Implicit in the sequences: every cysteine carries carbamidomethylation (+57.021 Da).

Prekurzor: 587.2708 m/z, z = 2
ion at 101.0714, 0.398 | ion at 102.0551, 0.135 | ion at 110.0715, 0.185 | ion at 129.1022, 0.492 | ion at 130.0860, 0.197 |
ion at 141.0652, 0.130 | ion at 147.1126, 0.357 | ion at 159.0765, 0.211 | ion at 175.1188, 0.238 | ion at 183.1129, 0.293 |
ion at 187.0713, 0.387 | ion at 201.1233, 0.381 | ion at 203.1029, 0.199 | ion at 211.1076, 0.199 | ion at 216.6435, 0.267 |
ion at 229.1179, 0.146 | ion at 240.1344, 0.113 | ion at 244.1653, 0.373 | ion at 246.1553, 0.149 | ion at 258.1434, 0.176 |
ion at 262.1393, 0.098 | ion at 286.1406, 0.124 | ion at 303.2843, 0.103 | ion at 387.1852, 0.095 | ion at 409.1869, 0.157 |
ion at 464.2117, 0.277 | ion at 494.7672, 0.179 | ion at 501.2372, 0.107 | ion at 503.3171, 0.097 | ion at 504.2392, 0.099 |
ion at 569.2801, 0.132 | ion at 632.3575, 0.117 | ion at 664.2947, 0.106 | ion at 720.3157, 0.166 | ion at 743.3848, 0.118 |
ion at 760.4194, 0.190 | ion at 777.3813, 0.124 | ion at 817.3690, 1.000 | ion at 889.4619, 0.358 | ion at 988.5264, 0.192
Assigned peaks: 175.1188: y1, 246.1553: y2, 504.2392: y4, 720.3157: y6, 817.3690: y7, 409.1869: y7^2, 229.1179: b2, 464.2117: y8-18^2, 211.1076: b2-18, 102.0551: a1, 201.1233: a2, 101.0714: imm. Q
Sequence: EVQPSEEEAR
Assignment confidence: 0.99
Other candidates: none close
Error: -3.3 ppm | Share of listed intensity explained: 38% | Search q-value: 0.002 | Precursor neutral mass: 1172.527 Da | Specificity: one end was not made by the enzyme

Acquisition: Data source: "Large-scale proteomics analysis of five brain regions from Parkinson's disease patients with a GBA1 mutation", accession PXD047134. Species: Homo sapiens. Recorded for this sample: material: brain tissue; clinical group: idiopathic Parkinson's disease. Enzyme: trypsin. Run on Q Exactive HF, fragmented with HCD.